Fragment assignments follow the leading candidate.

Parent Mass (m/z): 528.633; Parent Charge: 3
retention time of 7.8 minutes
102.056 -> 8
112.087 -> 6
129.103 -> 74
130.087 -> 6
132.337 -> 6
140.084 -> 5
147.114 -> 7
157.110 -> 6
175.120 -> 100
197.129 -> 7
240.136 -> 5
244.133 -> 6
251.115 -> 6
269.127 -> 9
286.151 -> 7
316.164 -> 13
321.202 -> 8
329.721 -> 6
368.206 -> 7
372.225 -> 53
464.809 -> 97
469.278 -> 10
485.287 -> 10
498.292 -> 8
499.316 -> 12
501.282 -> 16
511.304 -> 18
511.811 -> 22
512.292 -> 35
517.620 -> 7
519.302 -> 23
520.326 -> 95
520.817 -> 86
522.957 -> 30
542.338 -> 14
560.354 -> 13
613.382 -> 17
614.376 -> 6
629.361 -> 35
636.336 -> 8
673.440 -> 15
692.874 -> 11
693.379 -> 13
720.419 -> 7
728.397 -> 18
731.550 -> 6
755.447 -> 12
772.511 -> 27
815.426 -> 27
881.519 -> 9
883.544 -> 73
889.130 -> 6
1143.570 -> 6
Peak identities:
- immonium E, 102.056
- y1-H2O, 129.103
- y1-NH3, 130.087
- y1, 147.114
- b6++, 321.202
- y4, 372.225
- parent-NH3+++, 522.957
- y6, 542.338
- y7, 629.361
- y13++, 636.336
- y14++, 692.874
- y14++ isotope, 693.379
- y15++, 728.397
- y9, 815.426
- y12, 1143.570
Peptide call: KAIKEAQGESGLPGAK (confidence 0.99)
Modifications: none
Elemental formula: C68H118N20O23
Intensity explained: 28%
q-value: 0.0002
From protein: 3-hydroxy-3-methylglutaryl CoA synthase (DEACI_1865, A0A8S0WFN5)
Protein positions: 19-34
Protein's organism: Acididesulfobacillus acetoxydans
Residues the ladder does not order: E5-A6, G8-E9, G11-L12, P13-A15
Probably mixed in: ERVISGLKR/2 at m/z 529.33, with y1 175.120, b2 286.151, y5 560.354, y6 673.440, b7 755.447, y7 772.511, b8 883.544

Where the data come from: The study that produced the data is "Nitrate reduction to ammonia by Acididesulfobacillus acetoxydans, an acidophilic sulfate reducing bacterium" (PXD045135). The analysed material came from Acididesulfobacillus acetoxydans. Experimental condition: strain: DSM 29876; material: cells; medium: anoxic basal medium with glycerol and yeast extract; time: mid-exponential phase; treatment: sulfate as electron acceptor (20 mM sulfate). Cleavage enzyme: trypsin. Acquired on Orbitrap Exploris 480 with HCD.